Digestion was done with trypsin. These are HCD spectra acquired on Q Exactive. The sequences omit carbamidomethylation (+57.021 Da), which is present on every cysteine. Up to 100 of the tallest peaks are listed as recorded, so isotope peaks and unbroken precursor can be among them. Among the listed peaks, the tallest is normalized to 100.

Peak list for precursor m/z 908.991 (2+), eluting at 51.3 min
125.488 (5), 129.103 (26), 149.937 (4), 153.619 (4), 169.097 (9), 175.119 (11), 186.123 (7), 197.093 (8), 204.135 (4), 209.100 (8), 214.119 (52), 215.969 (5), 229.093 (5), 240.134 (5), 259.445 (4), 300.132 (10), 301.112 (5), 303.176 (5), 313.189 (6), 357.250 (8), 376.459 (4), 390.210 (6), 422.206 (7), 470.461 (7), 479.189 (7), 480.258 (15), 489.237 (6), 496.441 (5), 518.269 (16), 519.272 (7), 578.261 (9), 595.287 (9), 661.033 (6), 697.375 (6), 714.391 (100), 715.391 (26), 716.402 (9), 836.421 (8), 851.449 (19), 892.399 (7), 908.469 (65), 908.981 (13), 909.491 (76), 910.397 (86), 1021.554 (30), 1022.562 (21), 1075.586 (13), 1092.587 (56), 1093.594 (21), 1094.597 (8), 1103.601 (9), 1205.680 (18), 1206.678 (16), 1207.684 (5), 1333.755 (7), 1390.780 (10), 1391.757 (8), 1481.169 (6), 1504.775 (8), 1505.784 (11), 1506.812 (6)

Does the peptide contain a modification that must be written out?
The answer is no.

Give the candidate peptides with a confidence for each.
VNVNGGAIALGHPVGASGAR
Conf.: near certain

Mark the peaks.
175.119 = y1, 186.123 = a2, 197.093 = b2-NH3, 214.119 = b2, 229.093 = internal NGG, 300.132 = internal NGGA, 303.176 = y3, 313.189 = b3, 390.210 = y4, 518.269 = y6, 519.272 = y6 M+1, 595.287 = b7-NH3, 697.375 = y8-NH3, 714.391 = y8, 715.391 = y8 M+1, 851.449 = y9, 1021.554 = y11, 1022.562 = y11 M+1, 1075.586 = y12-NH3, 1092.587 = y12, 1093.594 = y12 M+1, 1094.597 = y12 M+2, 1103.601 = b12, 1205.680 = y13, 1206.678 = y13 M+1, 1207.684 = y13 M+2, 1333.755 = y15, 1390.780 = y16, 1504.775 = y17, 1505.784 = y17 M+1

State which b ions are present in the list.
b2, b3 and b12.

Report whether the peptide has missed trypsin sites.
No missed cleavages.

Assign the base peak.
That's y8 at m/z 714.391, in other words the last 8 residues (PVGASGAR), charge 1+.

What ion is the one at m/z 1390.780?
Ion y16 is the peak at m/z 1390.780: the last 16 residues (GGAIALGHPVGASGAR), charge 1+.